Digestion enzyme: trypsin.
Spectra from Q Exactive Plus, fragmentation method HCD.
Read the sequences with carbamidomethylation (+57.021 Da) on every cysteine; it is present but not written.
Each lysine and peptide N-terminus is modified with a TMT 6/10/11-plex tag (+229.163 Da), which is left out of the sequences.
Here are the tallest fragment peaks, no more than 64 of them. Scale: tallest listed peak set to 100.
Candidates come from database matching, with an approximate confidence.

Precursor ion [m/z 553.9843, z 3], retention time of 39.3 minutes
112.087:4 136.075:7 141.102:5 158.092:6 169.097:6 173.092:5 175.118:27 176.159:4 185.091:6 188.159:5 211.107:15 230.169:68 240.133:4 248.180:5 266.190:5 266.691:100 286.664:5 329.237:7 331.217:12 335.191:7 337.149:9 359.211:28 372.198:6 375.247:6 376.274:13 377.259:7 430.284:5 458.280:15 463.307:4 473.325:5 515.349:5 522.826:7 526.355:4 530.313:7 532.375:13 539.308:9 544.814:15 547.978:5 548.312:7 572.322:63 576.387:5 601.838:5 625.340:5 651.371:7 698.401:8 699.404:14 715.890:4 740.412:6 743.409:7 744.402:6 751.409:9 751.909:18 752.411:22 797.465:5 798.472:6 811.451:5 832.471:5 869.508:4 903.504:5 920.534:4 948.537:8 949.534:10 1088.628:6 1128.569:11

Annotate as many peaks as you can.
m/z 266.691: y2++
m/z 230.169: whole tag
m/z 572.322: b3
m/z 359.211: b1
m/z 175.118: y1
m/z 458.280: b2
m/z 544.814: y8++
m/z 532.375: y2
m/z 331.217: a1
m/z 1128.569: b9
m/z 548.312: prec-NH3+++
m/z 651.371: y10++
m/z 740.412: b5
m/z 1088.628: y8
m/z 169.097: internal PA
m/z 158.092: y1-NH3
m/z 547.978: prec-H2O+++
m/z 832.471: y5-NH3
m/z 430.284: a2
m/z 601.838: y9++
m/z 515.349: y2-NH3
m/z 173.092: internal AT
m/z 811.451: b6
m/z 903.504: y6-NH3
m/z 141.102: internal PA-CO
m/z 920.534: y6
m/z 112.087: imm R-NH3
m/z 240.133: internal PAA

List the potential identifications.
EVNPAATTDKR
Estimated probability: 99%